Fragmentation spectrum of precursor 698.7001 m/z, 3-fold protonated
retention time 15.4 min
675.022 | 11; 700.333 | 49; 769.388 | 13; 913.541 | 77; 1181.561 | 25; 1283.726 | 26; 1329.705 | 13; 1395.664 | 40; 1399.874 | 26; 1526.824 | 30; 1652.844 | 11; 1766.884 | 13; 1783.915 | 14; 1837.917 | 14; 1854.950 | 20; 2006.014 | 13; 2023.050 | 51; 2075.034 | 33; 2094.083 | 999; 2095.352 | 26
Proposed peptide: APAAAADAGDVRDPARFPGLR [good]
Formula: C90H144N30O28; Monoisotopic mass: 2093.0766 Da; Mass error: +0.9 ppm; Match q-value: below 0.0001; Source protein: Uncharacterized protein C1orf198 homolog (Q8C3W1); Residues: 79-99; Precursor neutral mass: 2093.078 Da
Peaks accounted for: 675.022 [y20^3], 913.541 [y8], 1181.561 [b13], 1283.726 [y11], 1526.824 [y14], 1652.844 [b17], 1766.884 [y17-NH3], 1783.915 [y17], 1837.917 [y18-NH3], 1854.950 [y18], 2006.014 [y20-NH3], 2023.050 [y20], 2094.083 [precursor]

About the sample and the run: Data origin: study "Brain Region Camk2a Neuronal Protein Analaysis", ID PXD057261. The analysed material came from Mus musculus. Conditions of this sample: extract: BONCAT-labelled protein enrichment (DBCO beads). Enzyme: trypsin. MS used: timsTOF Pro.